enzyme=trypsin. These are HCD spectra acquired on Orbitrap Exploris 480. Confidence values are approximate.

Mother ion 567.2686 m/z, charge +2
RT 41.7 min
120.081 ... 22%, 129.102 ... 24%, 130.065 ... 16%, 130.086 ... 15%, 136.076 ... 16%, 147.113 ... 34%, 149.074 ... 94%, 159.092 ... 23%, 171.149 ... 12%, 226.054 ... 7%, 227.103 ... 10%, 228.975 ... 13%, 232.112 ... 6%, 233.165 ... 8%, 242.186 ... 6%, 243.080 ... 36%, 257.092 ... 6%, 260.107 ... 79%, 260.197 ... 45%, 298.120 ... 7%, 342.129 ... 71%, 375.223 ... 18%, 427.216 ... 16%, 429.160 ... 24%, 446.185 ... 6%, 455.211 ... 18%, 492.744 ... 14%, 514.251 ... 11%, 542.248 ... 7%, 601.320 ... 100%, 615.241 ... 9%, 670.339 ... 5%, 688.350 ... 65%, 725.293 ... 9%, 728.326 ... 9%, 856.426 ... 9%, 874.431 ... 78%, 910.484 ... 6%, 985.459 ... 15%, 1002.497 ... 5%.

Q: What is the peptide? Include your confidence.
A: MQWSPEDIK
Confidence: 99%
Alternative assignments: none

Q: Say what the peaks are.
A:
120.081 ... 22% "?", 129.102 ... 24% "y1-H2O", 130.065 ... 16% "?", 130.086 ... 15% "y1-NH3", 136.076 ... 16% "?", 147.113 ... 34% "y1", 149.074 ... 94% "?", 159.092 ... 23% "Imm-W", 171.149 ... 12% "?", 226.054 ... 7% "?", 227.103 ... 10% "internal PE", 228.975 ... 13% "?", 232.112 ... 6% "a2", 233.165 ... 8% "?", 242.186 ... 6% "y2-H2O", 243.080 ... 36% "b2-NH3", 257.092 ... 6% "?", 260.107 ... 79% "b2", 260.197 ... 45% "y2", 298.120 ... 7% "?", 342.129 ... 71% "internal PED", 375.223 ... 18% "y3", 427.216 ... 16% "?", 429.160 ... 24% "b3-NH3", 446.185 ... 6% "b3", 455.211 ... 18% "internal PEDI", 492.744 ... 14% "y8-H2O^2", 514.251 ... 11% "?", 542.248 ... 7% "?", 601.320 ... 100% "y5", 615.241 ... 9% "?", 670.339 ... 5% "y6-H2O", 688.350 ... 65% "y6", 725.293 ... 9% "?", 728.326 ... 9% "?", 856.426 ... 9% "y7-H2O", 874.431 ... 78% "y7", 910.484 ... 6% "?", 985.459 ... 15% "y8-NH3", 1002.497 ... 5% "y8".

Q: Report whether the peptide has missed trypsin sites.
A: No, none.

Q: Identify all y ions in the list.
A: y1, y2, y3, y5, y6, y7 and y8.

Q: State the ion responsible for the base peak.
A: The peak at m/z 601.320 belongs to y5, i.e. the last 5 residues (PEDIK), charge 1+.